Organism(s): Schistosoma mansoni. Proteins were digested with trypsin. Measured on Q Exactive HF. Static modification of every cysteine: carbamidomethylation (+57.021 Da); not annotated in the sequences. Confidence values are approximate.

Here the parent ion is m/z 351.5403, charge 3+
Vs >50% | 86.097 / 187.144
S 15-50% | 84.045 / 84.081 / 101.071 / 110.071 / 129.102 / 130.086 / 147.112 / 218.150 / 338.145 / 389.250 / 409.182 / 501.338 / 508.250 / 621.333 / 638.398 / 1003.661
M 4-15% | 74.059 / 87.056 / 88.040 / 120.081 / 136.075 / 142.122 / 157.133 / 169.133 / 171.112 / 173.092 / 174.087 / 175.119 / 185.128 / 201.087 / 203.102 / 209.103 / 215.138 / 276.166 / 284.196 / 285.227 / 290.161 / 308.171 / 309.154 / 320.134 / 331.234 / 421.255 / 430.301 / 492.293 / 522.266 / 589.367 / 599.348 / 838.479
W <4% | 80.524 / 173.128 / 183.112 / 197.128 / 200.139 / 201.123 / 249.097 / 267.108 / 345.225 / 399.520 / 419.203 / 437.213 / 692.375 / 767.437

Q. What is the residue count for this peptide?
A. 10 amino acid residues.

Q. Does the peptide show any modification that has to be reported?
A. None to report.

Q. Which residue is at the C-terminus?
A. Lysine, K.

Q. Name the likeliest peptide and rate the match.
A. TLAEHAVIAK
Reliability: 99%

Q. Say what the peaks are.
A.
m/z 147.11: y1
m/z 218.15: y2
m/z 331.23: y3
m/z 430.30: y4
m/z 501.34: y5
m/z 638.40: y6
m/z 767.44: y7
m/z 838.48: y8
m/z 215.14: b2
m/z 129.10: y1-H2O
m/z 130.09: y1-NH3
m/z 200.14: y2-H2O
m/z 201.12: y2-NH3
m/z 197.13: b2-H2O
m/z 187.14: a2
m/z 157.13: int(LA-CO)
m/z 171.11: int(AV)
m/z 173.09: int(AE-CO)
m/z 185.13: int(LA)
m/z 201.09: int(AE)
m/z 209.10: int(HA)
m/z 249.10: int(EH-H2O)
m/z 267.11: int(EH)
m/z 284.20: int(AVI)
m/z 308.17: int(HAV)
m/z 320.13: int(AEH-H2O)
m/z 338.15: int(AEH)
m/z 409.18: int(AEHA)
m/z 421.26: int(HAVI)
m/z 437.21: int(EHAV)
m/z 74.06: imm T
m/z 84.05: imm E-H2O
m/z 84.08: imm K-NH3
m/z 86.10: imm L/I
m/z 110.07: imm H

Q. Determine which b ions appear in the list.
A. b2.

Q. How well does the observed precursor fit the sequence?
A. Expected m/z 351.5415; deviation -3.3 ppm.

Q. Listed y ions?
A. y1, y2, y3, y4, y5, y6, y7 and y8.

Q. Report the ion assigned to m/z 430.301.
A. m/z 430.301 represents y4, namely the last 4 residues (VIAK), charge 1+.